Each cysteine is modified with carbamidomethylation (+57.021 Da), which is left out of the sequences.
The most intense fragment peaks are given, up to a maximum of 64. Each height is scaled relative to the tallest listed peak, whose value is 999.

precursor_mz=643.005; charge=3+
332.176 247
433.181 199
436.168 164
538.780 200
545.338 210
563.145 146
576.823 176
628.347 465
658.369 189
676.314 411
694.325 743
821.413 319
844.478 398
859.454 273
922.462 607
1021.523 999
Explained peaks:
545.338  y_5
821.413  y_7 +EM(+15.99)
922.462  y_8 +T
1021.523  y_9 +V
694.325  b_6
676.314  b_6-H2O
433.181  int. M(+15.99)VAD
Matches:
- M(+15.99)IAFNTLVVTEM(+15.99)VADIK	0.90
Modifications: oxidation on M1 and oxidation on M12; Chemical formula: C85H143N19O27S2; Share of listed intensity explained: 61%; Backbone bonds with an ion: 5 of 16; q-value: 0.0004; Observed mass: 1925.993 Da; Stretches of unproven order: M1-T6, L7-V8, E11-M12, V13-K17

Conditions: Source species: Arabidopsis thaliana. Experimental condition: strain: Col-0; time: 2.5 weeks growth; medium: soil, 16 hour photoperiod. Digestion of the proteins employed trypsin. For these measurements the instrument was Q Exactive.